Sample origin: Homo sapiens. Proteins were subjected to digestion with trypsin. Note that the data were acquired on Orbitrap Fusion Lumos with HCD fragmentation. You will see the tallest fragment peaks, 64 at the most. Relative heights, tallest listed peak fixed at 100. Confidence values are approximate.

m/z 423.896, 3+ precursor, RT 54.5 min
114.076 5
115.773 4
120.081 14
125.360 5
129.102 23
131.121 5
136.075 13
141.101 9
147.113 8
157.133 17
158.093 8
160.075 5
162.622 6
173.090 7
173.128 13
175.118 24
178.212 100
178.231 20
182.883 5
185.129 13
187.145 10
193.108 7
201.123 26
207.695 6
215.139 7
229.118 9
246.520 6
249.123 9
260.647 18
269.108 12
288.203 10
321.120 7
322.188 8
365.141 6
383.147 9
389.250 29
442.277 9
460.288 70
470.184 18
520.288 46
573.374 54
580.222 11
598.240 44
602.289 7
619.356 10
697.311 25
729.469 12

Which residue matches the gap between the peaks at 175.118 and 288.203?
The observed gap, 113.085, agrees with the residue mass of leucine or isoleucine (L/I), 113.084.

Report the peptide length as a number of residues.
12 amino acid residues.

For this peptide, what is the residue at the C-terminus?
Arginine, symbol R.

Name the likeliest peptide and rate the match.
HMNSAGVLATLR
Probability: 99%
Alternatives: -

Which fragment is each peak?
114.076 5 ?
115.773 4 ?
120.081 14 ?
125.360 5 ?
129.102 23 ?
131.121 5 ?
136.075 13 ?
141.101 9 ?
147.113 8 ?
157.133 17 int LA-28
158.093 8 y1-17
160.075 5 ?
162.622 6 ?
173.090 7 ?
173.128 13 ?
175.118 24 y1
178.212 100 ?
178.231 20 ?
182.883 5 ?
185.129 13 int LA
187.145 10 int TL-28
193.108 7 ?
201.123 26 ?
207.695 6 ?
215.139 7 int TL
229.118 9 ?
246.520 6 ?
249.123 9 ?
260.647 18 ?
269.108 12 b2
288.203 10 y2
321.120 7 ?
322.188 8 ?
365.141 6 b3-18
383.147 9 b3
389.250 29 y3
442.277 9 y4-18
460.288 70 y4
470.184 18 b4
520.288 46 ?
573.374 54 y5
580.222 11 b6-18
598.240 44 b6
602.289 7 ?
619.356 10 ?
697.311 25 b7
729.469 12 y7

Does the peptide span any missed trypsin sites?
Missed cleavages: none.

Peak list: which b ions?
b2, b3, b4, b6 and b7.